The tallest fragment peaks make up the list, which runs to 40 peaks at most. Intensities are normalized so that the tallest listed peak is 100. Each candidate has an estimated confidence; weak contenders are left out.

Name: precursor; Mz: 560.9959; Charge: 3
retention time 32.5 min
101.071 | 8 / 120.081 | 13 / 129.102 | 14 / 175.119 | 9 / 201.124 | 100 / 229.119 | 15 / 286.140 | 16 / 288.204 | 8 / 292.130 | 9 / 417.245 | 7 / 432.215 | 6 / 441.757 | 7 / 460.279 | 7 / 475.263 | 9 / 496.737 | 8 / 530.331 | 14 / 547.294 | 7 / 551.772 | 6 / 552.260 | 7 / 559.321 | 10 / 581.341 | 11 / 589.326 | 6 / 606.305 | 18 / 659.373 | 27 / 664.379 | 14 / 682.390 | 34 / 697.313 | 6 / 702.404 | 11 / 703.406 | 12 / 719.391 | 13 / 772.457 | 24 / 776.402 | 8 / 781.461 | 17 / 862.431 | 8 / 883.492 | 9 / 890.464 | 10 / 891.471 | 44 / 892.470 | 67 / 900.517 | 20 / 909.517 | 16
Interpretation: VRIPDTVQIEIELR (very high, 99%)
Error: +5.3 ppm | Intensity explained: 36% | Bonds covered: 9 of 13 | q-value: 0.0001 | From protein: Small ribosomal subunit protein uS10 (rps10, Q6LXI0) | Residues: 88-101
Assigned peaks:
101.071: Imm-Q
120.081: b_2-NH3++
175.119: y_1+
288.204: y_2+
417.245: y_3+
441.757: y_7-H2O++
530.331: y_4+
581.341: b_5+
659.373: y_5+
664.379: b_6-H2O+
682.390: b_6+
772.457: y_6+
781.461: b_7+
883.492: y_7-NH3+
900.517: y_7+
909.517: b_8+
Further peaks fit a co-eluting peptide: DIGMLELAEK (2+, m/z 559.79): b_2+ 229.119, b_3+ 286.140, y_4+ 460.279, y_6+ 702.404, y_8+ 890.464

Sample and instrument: The study covers Nitratidesulfovibrio vulgaris str. Hildenborough and Methanococcus maripaludis S2. Experimental condition: treatment: monoculture; material: whole cells; medium: CCMA medium, anaerobic, 37 °C; time: stationary phase. For digestion, trypsin was used. Instrument: Orbitrap Exploris 480; fragmentation: HCD.